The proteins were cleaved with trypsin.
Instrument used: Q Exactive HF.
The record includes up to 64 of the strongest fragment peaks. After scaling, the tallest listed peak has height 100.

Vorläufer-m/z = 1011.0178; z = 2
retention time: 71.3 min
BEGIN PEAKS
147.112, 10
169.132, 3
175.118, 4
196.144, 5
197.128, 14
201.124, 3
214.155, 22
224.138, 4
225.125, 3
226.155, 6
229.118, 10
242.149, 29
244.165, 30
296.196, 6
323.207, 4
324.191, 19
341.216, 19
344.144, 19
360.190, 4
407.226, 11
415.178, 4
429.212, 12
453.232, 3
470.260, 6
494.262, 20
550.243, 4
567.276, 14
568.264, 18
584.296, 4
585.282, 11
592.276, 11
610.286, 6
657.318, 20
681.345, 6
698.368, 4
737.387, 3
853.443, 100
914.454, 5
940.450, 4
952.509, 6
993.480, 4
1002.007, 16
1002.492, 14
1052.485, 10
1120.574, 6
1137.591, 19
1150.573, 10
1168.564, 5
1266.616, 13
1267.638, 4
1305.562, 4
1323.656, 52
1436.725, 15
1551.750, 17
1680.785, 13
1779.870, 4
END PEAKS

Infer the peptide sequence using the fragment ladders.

The neutral mass is 2020.021 Da for the 2+ precursor at m/z 1011.0178.

Beginning at water plus a proton (19.018), read the y ions from the C-terminus:
y1 147.112: +128.094 = K
y2 244.165: +97.053 = P
y3 407.226: +163.061 = Y
y4 494.262: +87.036 = S
y5 657.318: +163.056 = Y
y7 853.443: +196.125 = a gap that may be P + V (this step gives no order)
y8 952.509: +99.066 = V
y10 1137.591: +185.082 = a gap that may be A + N, or G + Q (this step gives no order)
y11 1266.616: +129.025 = E
y12 1323.656: +57.040 = G
y13 1436.725: +113.069 = L/I
y14 1551.750: +115.025 = D
y15 1680.785: +129.035 = E
y16 1779.870: +99.085 = V
End of the y ladder to MH+: 241.16 = a gap that may be L/I + Q (this step gives no order)

From a start of one proton (1.007), the b ions read from the N-terminal end:
b2 242.149: +241.142 = a gap that may be L/I + Q (this step gives no order)
b3 341.216: +99.067 = V
b4 470.260: +129.044 = E
b5 585.282: +115.022 = D
b6 698.368: +113.086 = L/I
b 1168.564: +470.196 = an open gap

These singly charged ions give only part of the sequence: [241.142]VEDLGE[185.082]V[196.125]YSYPK. Leu and Ile weigh the same, so both are written L.

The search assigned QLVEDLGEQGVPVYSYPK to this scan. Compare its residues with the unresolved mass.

241.142: QL, 241.143 by calculation
185.082: QG, 185.080 by calculation
196.125: PV, 196.121 by calculation
Peptide mass: 2020.015 Da (calculated).

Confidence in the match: 0.99
Fragment matches:
147.11	y1
169.13	internal VP-CO
197.13	internal VP
201.12	internal VE-CO
214.16	a2
224.14	b2-H2O
225.13	b2-NH3
226.16	y2-H2O
229.12	internal VE
242.15	b2
244.17	y2
296.20	internal VPV
323.21	b3-H2O
324.19	b3-NH3
341.22	b3
344.14	internal VED
360.19	internal PVY
407.23	y3
415.18	internal EDLG
453.23	b4-NH3
470.26	b4
494.26	y4
567.28	b5-H2O
568.26	b5-NH3
585.28	b5
610.29	internal PVYSY
657.32	y5
681.35	b6-NH3
698.37	b6
737.39	b7-H2O
853.44	y7
952.51	y8
1002.01	precursor-H2O++
1002.49	precursor-NH3++
1052.49	b10-NH3
1120.57	y10-NH3
1137.59	y10
1150.57	b11-H2O
1168.56	b11
1266.62	y11
1323.66	y12
1436.73	y13
1551.75	y14
1680.79	y15
1779.87	y16